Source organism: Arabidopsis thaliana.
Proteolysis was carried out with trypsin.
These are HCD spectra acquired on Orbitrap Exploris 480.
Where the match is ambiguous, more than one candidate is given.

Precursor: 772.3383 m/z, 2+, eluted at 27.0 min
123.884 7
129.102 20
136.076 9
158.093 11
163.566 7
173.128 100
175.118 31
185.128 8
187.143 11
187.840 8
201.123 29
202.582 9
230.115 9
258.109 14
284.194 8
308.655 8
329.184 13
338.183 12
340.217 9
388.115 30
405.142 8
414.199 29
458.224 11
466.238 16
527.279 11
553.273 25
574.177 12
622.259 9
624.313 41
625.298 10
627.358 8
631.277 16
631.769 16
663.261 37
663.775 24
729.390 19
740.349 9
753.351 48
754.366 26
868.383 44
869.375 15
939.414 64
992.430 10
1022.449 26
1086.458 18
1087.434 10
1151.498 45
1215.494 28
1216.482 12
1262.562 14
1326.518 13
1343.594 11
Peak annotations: 175.12 = y1, 338.18 = y2, 466.24 = y3, 553.27 = y4, 624.31 = y5, 753.35 = y6, 868.38 = y7, 939.41 = y8, 1086.46 = y9, 1215.49 = y10, 201.12 = b2, 329.18 = b3, 458.22 = b4, 158.09 = y1-NH3, 1022.45 = y9-CH4SO, 1151.50 = y10-CH4SO, 1326.52 = y11-NH3, 663.78 = y11-NH3 2+, 173.13 = a2, 230.12 = internal QE-CO, 258.11 = internal QE, 405.14 = internal QEM(+15.99), 136.08 = imm(Y)
Candidates:
- SIQEM(+15.99)ADEASQYR (prob. 99%)
Mods: oxidation on M5
Elemental formula: C62H98N18O26S
Calculated monoisotopic mass: 1542.6620 Da
Bonds covered: 11 of 12
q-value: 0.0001
Stretches of unproven order: S1-I2